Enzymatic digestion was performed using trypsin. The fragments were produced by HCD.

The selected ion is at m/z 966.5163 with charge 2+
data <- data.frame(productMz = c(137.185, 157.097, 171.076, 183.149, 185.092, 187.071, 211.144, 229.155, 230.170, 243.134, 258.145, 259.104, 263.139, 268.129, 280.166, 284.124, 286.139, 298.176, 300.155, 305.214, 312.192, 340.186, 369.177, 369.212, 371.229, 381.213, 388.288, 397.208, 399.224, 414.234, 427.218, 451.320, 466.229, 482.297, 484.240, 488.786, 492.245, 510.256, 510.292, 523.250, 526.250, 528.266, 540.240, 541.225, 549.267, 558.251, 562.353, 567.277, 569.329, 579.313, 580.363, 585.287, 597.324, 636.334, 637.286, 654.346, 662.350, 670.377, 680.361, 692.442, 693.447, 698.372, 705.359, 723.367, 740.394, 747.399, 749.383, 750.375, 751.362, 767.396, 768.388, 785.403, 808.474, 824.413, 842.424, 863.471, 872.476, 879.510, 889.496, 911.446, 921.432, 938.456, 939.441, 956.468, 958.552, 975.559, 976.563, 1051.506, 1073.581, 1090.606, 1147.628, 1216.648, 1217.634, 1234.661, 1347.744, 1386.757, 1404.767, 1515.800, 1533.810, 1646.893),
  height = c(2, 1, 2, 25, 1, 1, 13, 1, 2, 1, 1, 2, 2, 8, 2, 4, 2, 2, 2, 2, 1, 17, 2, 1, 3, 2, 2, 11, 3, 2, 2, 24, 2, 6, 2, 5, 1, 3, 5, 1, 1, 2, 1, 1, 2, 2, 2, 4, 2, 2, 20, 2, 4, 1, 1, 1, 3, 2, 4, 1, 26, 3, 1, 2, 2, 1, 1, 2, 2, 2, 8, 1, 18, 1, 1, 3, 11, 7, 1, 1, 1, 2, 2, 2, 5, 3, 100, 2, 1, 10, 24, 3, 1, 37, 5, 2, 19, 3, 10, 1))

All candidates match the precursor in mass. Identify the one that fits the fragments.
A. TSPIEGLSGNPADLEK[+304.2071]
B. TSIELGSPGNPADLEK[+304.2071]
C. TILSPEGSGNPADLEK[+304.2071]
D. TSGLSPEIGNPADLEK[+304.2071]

The peptide is TSPIEGLSGNPADLEK[+304.2071] (A).

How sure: very strong, 99%
Fragment annotation: 451.320 (y1); 580.363 (y2); 693.447 (y3); 808.474 (y4); 879.510 (y5); 976.563 (y6); 1090.606 (y7); 1147.628 (y8); 1234.661 (y9); 1347.744 (y10); 1404.767 (y11); 1533.810 (y12); 1646.893 (y13); 872.476 (y14++); 286.139 (b3); 399.224 (b4); 528.266 (b5); 585.287 (b6); 698.372 (b7); 785.403 (b8); 842.424 (b9); 956.468 (b10); 562.353 (y2-H2O); 958.552 (y6-H2O); 1073.581 (y7-NH3); 1216.648 (y9-H2O); 1217.634 (y9-NH3); 1386.757 (y11-H2O); 1515.800 (y12-H2O); 863.471 (y14-H2O++); 171.076 (b2-H2O); 268.129 (b3-H2O); 381.213 (b4-H2O); 510.256 (b5-H2O); 567.277 (b6-H2O); 680.361 (b7-H2O); 824.413 (b9-H2O); 938.456 (b10-H2O); 939.441 (b10-NH3); 258.145 (a3); 371.229 (a4); 670.377 (a7); 157.097 (int SP-CO); 183.149 (int PI-CO); 185.092 (int SP); 187.071 (int EG); 211.144 (int PI); 243.134 (int IE); 259.104 (int SGN); 280.166 (int SPI-H2O); 284.124 (int PAD); 298.176 (int SPI); 300.155 (int IEG); 340.186 (int PIE); 397.208 (int PIEG); 427.218 (int SPIE); 510.292 (int PIEGL); 526.250 (int PADLE); 597.324 (int PIEGLS); 305.214 (intact tag)